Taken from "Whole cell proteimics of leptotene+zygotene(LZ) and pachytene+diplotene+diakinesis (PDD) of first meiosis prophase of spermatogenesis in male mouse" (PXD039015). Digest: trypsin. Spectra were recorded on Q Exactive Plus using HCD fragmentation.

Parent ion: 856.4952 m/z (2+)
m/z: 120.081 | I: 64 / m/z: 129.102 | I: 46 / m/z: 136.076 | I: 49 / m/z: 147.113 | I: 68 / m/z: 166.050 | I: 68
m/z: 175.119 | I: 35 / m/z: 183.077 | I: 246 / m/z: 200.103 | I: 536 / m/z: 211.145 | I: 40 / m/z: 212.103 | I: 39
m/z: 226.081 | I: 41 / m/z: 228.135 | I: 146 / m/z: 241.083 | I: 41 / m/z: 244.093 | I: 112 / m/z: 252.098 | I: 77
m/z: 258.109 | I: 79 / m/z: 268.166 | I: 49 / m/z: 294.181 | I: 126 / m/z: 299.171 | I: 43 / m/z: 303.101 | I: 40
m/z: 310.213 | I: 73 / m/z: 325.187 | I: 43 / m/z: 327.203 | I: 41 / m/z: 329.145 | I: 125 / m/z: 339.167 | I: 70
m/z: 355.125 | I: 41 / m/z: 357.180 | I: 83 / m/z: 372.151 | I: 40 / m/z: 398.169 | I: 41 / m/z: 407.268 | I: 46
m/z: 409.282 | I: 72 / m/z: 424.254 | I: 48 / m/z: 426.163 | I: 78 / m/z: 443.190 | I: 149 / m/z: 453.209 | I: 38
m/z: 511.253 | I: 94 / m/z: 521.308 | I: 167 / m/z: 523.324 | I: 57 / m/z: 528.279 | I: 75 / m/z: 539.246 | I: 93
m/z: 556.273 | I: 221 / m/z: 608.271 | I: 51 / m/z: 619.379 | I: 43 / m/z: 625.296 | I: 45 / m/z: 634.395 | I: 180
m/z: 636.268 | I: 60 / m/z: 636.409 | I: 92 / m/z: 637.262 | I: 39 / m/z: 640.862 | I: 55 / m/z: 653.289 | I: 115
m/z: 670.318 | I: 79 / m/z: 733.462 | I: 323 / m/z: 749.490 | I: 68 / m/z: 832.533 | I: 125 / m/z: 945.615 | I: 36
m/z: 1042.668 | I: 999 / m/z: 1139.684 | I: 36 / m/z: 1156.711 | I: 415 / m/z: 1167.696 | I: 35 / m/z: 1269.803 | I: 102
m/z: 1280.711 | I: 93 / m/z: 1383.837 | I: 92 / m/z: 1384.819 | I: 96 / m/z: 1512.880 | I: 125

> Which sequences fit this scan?
AQENLNPLVVLNLFK (0.99)

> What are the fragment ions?
y9 = 1042.668, b2 = 200.103, y10 = 1156.711, y6 = 733.462, b2-NH3 = 183.077, b5 = 556.273, y5 = 634.395, y4 = 521.308, b4 = 443.190, internal-NL = 228.135, y2 = 294.181, y7 = 832.533, b3 = 329.145, y13 = 1512.880, b6-NH3 = 653.289, internal-EN = 244.093, y11 = 1269.803, b5-NH3 = 539.246, y12 = 1383.837, internal-PLVVLN = 636.409, internal-ENL = 357.180, b6 = 670.318, internal-QE = 258.109, b4-NH3 = 426.163, a5 = 528.279, internal-PLV = 310.213, internal-PLVV = 409.282, internal-ENL-H2O = 339.167, y1 = 147.113, immonium F = 120.081, internal-NPLV = 424.254, y3 = 407.268, y1-H2O = 129.102, internal-LNP = 325.187, internal-VLN = 327.203, internal-EN-H2O = 226.081, internal-QEN = 372.151, internal-PL = 211.145, internal-NP = 212.103, y8 = 945.615, y10-NH3 = 1139.684

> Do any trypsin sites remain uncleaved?
Count: 0.

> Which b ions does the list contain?
b2, b3, b4, b5 and b6.

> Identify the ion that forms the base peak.
Peak m/z 1042.668 -> y9: the last 9 residues (PLVVLNLFK), charge 1+.